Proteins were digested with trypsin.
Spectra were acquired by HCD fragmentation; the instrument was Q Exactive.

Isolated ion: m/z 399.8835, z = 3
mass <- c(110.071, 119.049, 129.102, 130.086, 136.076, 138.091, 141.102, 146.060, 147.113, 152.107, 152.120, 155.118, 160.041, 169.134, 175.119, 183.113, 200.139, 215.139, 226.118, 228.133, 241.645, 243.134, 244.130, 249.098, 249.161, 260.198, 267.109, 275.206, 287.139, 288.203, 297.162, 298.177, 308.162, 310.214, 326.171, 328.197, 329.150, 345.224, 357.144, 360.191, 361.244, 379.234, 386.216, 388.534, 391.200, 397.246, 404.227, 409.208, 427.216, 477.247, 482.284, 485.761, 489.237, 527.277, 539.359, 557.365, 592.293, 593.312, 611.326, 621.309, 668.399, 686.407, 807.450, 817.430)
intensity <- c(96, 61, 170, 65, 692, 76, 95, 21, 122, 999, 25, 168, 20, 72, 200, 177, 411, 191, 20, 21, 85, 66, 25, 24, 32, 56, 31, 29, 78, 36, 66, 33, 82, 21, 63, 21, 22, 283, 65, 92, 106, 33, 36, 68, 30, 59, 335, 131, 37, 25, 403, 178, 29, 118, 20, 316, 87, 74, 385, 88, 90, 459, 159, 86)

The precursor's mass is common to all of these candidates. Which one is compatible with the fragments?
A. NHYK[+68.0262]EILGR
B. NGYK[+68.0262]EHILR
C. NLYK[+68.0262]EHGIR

Candidate C.

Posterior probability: 90%
Peaks accounted for: imm. H = 110.07 | imm. Y = 136.08 | y1 = 175.12 | a2 = 200.14 | b2 = 228.13 | y4²⁺ = 241.65 | internal-EH-H2O = 249.10 | internal-EH = 267.11 | y2 = 288.20 | y5-H2O²⁺ = 297.16 | internal-K[+68.0262]E-CO = 298.18 | internal-K[+68.0262]E-H2O = 308.16 | internal-K[+68.0262]E = 326.17 | y3-NH3 = 328.20 | y3 = 345.22 | internal-YK[+68.0262] = 360.19 | b3 = 391.20 | y6²⁺ = 404.23 | b6²⁺ = 427.22 | y7-NH3²⁺ = 477.25 | y4 = 482.28 | y7²⁺ = 485.76 | internal-YK[+68.0262]E = 489.24 | y5-H2O = 593.31 | y5 = 611.33 | y6 = 807.45